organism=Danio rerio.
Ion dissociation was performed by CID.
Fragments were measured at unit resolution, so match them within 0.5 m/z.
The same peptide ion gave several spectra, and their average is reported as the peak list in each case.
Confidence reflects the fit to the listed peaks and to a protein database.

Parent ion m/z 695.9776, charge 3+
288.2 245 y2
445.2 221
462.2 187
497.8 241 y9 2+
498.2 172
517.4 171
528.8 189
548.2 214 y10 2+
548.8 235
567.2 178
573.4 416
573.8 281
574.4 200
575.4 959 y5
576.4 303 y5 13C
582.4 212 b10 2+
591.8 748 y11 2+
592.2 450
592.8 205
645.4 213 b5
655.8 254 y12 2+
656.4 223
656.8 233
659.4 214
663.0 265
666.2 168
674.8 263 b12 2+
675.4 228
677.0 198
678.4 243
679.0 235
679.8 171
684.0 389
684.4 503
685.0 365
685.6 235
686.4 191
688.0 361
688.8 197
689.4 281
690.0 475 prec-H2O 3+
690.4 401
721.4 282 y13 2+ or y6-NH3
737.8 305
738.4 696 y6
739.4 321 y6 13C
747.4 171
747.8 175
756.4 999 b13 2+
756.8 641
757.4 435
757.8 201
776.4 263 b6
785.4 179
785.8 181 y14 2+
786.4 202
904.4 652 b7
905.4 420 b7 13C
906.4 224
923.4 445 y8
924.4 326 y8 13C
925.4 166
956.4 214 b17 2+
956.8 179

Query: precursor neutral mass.
Mass (neutral) 2084.911 Da, computed as (m/z − 1.00728) × 3.

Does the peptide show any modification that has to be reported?
Yes, this peptide carries cyclisation to pyroglutamate on Q1.

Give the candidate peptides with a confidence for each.
Q[Gln->pyro-Glu]KFEEMQSTAGQYGDDLR
Estimated confidence: 0.99

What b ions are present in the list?
b5, b6, b7, b10, b12, b13 and b17.

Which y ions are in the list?
y2, y5, y6, y8, y9, y10, y11, y12 and y14.

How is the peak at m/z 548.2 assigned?
Ion y10 2+ is the peak at m/z 548.2: the last 10 residues (TAGQYGDDLR), charge 2+.